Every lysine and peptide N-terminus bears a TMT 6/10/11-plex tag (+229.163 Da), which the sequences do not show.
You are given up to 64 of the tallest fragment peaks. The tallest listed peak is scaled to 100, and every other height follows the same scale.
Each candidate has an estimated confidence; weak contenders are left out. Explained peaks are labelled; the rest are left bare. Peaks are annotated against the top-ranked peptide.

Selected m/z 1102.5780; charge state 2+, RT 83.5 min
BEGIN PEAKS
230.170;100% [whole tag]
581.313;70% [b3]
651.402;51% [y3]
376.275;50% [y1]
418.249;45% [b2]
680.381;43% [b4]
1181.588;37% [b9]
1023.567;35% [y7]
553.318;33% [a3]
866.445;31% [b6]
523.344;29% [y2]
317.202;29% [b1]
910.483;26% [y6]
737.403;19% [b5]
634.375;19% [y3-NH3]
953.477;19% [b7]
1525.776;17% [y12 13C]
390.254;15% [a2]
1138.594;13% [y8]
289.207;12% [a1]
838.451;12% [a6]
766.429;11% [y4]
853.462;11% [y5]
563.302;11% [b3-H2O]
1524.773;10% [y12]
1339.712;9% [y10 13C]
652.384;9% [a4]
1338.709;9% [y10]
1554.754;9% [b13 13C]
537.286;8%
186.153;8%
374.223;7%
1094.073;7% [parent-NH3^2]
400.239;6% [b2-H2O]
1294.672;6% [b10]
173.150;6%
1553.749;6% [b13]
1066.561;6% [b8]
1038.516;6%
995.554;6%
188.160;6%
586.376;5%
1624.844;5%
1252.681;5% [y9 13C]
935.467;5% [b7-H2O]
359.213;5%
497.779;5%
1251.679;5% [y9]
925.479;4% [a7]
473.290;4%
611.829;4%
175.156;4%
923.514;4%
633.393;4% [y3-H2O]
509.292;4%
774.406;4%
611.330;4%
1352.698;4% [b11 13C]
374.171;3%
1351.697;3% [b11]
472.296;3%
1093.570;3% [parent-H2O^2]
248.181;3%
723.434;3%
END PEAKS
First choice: STYVGESLDLGSDQFK
Posterior probability: 0.99
Chemical formula: C92[13C]8H156N20[15N]2O33
Calculated monoisotopic mass: 2203.1414 Da
Precursor mass error: +0.0 ppm
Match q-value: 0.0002
From protein: Limpet, isoform K (Lmpt, Q7KUQ6)
Species: Drosophila melanogaster
Measured neutral mass: 2203.141 Da
Residues whose order the peaks leave open: none

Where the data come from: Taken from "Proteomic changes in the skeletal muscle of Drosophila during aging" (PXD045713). Sample source (organism): Drosophila melanogaster. The study asks how the skeletal muscle proteome of Drosophila changes with age, as part of work on the ubiquitin-conjugating enzyme UBE2D/eff in proteostasis. Thoraces from young (1-week) and old (8-week) male w1118 flies (5 biological replicates each) were TMT-labelled, pooled and fractionated, so every run holds all samples. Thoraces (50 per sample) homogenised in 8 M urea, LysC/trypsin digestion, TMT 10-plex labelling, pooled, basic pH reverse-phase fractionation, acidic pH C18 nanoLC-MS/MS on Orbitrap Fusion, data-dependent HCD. The sample: run type: fraction series; strain: w1118; material: thorax (skeletal muscle), male; mixed conditions: age 1 week and 8 weeks; fraction: 13. Protein digestion was performed with trypsin. Acquisition details: instrument Orbitrap Fusion, fragmentation HCD.